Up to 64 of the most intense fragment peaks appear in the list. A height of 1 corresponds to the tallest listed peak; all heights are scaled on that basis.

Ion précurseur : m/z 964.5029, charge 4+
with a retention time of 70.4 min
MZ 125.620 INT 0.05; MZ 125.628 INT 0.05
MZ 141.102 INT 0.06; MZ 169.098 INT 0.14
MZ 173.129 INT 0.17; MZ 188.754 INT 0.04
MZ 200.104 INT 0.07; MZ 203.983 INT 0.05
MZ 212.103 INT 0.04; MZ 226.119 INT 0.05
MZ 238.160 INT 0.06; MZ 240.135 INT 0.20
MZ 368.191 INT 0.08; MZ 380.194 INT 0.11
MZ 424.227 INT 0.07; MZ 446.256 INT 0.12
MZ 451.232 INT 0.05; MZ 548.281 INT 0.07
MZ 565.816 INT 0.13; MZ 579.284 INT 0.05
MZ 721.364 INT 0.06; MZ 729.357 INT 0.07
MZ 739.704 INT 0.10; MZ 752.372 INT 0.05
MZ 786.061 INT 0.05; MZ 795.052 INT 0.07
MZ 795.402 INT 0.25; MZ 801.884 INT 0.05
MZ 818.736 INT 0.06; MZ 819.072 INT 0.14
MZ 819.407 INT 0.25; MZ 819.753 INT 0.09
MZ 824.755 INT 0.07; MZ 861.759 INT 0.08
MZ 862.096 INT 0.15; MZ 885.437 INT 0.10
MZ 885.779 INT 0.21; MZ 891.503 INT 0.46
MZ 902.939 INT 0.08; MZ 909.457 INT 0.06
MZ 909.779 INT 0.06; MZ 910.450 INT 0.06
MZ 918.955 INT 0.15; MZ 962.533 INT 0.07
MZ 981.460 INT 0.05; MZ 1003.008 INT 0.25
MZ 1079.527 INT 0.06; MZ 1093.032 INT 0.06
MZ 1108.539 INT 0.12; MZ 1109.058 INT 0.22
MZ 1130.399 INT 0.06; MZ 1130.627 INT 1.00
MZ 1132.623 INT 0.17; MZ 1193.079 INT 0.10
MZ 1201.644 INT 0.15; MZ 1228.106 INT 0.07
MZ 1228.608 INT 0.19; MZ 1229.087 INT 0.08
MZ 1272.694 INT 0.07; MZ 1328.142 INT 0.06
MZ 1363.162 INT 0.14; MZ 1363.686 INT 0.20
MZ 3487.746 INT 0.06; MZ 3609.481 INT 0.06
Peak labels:
238.16  y(2) +GR[Label:13C(6)]
424.23  y(4) +GE
891.50  y(9)
446.26  y(9)^2
962.53  y(10) +A
1130.63  y(12) +PA
565.82  y(12)^2
1201.64  y(13) +A
1272.69  y(14) +A
918.96  b(16)^2
1003.01  b(18)^2 +PA
1108.54  b(21)^2 +PGG
795.40  b(23)^3 +PA
1228.11  b(24)^2 +A
819.07  b(24)^3
861.76  b(25)^3 +Q
885.44  b(26)^3 +A
1363.16  b(27)^2 +A
910.45  b(16)-NH3^2
173.13  a(2)
141.10  int PA-CO
169.10  int PA
200.10  int AQ
212.10  int PGG
226.12  int PQ
240.14  int PAA
368.19  int PAAQ
380.19  int PAPGG
451.23  int PGGPAA
819.41  b(24)^3 13C
862.10  b(25)^3 13C
885.78  b(26)^3 13C
1228.61  b(24)^2 13C
Sequence: SLPQGHFQER[Label:13C(6)]PETHSVPAPGGPAAQAAPAAPGLSLGEGR[Label:13C(6)], probable, 90%
Formula: C155[13C]12H260N52O53
Calculated monoisotopic mass: 3853.9651 Da
Share of listed intensity explained: 69%
Backbone bonds with an ion: 12 of 38
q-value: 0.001
Species: Homo sapiens
Residues the ladder does not order: S1-V16, P17-A18, P19-G21, P22-A23, P28-A29, P31-L35, G36-E37, G38-R39

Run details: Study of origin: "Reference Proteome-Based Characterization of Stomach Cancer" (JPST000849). Organism: Homo sapiens. Sample details: strain: SNU-16; material: cells; health: stomach cancer; fraction: fraction 6. Cleavage enzyme: trypsin. Mass spectrometer Q Exactive, fragmentation HCD.